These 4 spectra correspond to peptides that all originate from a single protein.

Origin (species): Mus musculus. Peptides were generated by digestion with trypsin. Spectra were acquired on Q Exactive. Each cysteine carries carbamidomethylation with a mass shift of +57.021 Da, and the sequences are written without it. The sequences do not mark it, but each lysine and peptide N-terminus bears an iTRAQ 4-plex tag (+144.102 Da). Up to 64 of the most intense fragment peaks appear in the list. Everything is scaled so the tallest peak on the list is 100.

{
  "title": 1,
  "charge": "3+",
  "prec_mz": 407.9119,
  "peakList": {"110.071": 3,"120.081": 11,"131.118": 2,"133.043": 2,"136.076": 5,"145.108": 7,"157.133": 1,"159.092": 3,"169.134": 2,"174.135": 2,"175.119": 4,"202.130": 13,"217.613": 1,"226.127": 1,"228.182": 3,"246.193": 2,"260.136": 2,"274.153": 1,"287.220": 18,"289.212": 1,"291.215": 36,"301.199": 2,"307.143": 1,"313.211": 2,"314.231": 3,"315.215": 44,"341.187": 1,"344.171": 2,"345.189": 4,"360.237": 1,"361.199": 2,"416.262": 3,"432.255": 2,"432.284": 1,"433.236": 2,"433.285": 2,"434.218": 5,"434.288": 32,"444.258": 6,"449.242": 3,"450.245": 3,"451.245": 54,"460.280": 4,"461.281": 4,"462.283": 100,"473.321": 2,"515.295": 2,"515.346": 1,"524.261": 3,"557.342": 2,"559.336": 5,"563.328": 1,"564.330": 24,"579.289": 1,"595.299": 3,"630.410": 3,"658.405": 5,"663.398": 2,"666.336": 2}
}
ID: GIFPVLCK 99%
Peak assignments: y(1) 291.215; y(2) 451.245; y(2)^2+ 226.127; y(3) 564.330; y(4) 663.398; b(1) 202.130; b(2) 315.215; b(3) 462.283; b(4) 559.336; b(5) 658.405; y(2)-18 433.236; y(2)-17 434.218; y(2)-17^2+ 217.613; y(3)-17^2+ 274.153; a(1) 174.135; a(2) 287.220; a(3) 434.288; a(5) 630.410; immonium F 120.081; immonium C(cam) 133.043; intact tag 145.108

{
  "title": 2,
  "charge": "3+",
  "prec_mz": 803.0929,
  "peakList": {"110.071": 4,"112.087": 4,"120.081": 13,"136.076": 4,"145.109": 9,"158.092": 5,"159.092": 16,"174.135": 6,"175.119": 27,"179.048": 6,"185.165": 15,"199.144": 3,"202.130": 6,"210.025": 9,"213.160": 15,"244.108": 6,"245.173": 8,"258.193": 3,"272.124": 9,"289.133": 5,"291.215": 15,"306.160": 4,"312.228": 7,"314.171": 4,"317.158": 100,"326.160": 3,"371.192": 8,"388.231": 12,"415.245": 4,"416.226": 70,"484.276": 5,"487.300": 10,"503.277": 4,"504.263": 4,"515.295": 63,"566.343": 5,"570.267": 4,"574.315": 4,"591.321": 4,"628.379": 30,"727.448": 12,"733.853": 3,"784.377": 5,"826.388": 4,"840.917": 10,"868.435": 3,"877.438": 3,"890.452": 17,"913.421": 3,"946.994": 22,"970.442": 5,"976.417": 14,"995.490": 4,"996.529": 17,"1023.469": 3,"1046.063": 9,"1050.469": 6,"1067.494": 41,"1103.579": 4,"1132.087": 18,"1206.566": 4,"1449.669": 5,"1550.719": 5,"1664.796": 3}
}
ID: GDVVIVLTGWRPGSGFTNTMR 99%
Peak assignments: y(1) 175.119; y(2) 306.160; y(7) 826.388; y(8) 913.421; y(9) 970.442; y(10) 1067.494; y(13)^2+ 733.853; y(14)^2+ 784.377; y(15)^2+ 840.917; y(16)^2+ 890.452; y(17)^2+ 946.994; y(18)^2+ 996.529; y(19)^2+ 1046.063; y(20)^2+ 1103.579; b(1) 202.130; b(2) 317.158; b(3) 416.226; b(4) 515.295; b(5) 628.379; b(6) 727.448; y(1)-17 158.092; y(2)-17 289.133; y(10)-17 1050.469; y(11)-17 1206.566; y(13)-17 1449.669; y(14)-17 1550.719; a(1) 174.135; a(3) 388.231; a(4) 487.300; internal VI-28 185.165; internal VV 199.144; internal VI 213.160; internal GW 244.108; internal VVI 312.228; internal DVV 314.171; immonium R-17 112.087; immonium F 120.081; immonium W 159.092; intact tag 145.109

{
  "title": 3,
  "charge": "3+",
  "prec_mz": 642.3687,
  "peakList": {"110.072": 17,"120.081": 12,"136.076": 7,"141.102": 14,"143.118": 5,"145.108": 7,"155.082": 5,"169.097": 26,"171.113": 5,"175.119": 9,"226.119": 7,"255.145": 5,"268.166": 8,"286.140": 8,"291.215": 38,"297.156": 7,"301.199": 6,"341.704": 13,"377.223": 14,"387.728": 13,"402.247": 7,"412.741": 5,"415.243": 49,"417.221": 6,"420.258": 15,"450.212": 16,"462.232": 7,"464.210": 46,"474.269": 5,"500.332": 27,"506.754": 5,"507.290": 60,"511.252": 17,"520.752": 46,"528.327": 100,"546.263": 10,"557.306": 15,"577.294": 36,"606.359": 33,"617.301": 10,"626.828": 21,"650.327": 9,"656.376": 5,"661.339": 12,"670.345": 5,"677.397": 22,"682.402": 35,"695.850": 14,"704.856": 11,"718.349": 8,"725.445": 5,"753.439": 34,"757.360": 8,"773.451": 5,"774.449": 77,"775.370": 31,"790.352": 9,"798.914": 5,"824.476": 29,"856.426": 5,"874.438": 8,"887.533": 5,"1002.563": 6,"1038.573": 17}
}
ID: GVNLPGAAVDLPAVSEK 99%
Peak assignments: y(1) 291.215; y(2) 420.258; y(3) 507.290; y(4) 606.359; y(5) 677.397; y(6) 774.449; y(6)^2+ 387.728; y(7) 887.533; y(8) 1002.563; b(2) 301.199; b(3) 415.243; b(4) 528.327; b(6) 682.402; b(7) 753.439; b(8) 824.476; b(10) 1038.573; y(2)-18 402.247; a(4) 500.332; a(7) 725.445; internal PA-28 141.102; internal AV-28 143.118; internal PG 155.082; internal PA 169.097; internal AV 171.113; internal PGA 226.119; internal LPG 268.166; internal AVD 286.140; internal PGAA 297.156; internal PGAAVD 511.252; intact tag 145.108

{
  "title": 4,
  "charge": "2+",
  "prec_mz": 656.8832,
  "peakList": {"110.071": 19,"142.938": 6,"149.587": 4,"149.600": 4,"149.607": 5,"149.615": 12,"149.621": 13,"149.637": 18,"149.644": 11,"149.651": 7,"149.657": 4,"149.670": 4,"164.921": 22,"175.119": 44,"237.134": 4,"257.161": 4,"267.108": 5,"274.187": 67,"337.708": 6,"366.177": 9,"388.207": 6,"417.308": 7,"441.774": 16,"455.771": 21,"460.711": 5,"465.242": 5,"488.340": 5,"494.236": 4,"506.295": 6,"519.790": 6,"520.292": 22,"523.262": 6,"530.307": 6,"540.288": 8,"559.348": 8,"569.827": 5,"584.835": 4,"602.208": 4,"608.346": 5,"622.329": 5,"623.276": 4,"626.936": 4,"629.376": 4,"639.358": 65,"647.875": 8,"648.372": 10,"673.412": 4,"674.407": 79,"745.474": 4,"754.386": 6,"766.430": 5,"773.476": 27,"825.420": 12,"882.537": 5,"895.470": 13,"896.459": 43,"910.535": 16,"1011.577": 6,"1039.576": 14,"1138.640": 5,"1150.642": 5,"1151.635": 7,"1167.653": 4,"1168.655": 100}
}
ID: KAADVHEVR 99%
Peak assignments: y(1) 175.119; y(2) 274.187; y(4) 540.288; y(5) 639.358; y(6) 754.386; y(7) 825.420; y(8) 896.459; b(1) 417.308; b(2) 488.340; b(4) 674.407; b(4)^2+ 337.708; b(5) 773.476; b(6) 910.535; b(6)^2+ 455.771; b(7) 1039.576; b(7)^2+ 520.292; b(8) 1138.640; b(8)^2+ 569.827; y(2)-17 257.161; y(4)-17 523.262; y(5)-17 622.329; a(6) 882.537; a(7) 1011.577; parent-18^2+ 647.875; parent-17^2+ 648.372; internal VH 237.134; internal HE 267.108; internal VHE 366.177; internal VHEV 465.242; immonium H 110.071

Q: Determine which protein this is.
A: Pyruvate kinase PKM (Pkm, P52480).

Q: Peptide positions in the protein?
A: GVNLPGAAVDLPAVSEK (208-224), KAADVHEVR (247-255), GIFPVLCK (468-475), GDVVIVLTGWRPGSGFTNTMR (506-526).

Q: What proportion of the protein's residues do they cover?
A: 55 of its 531 residues (10%).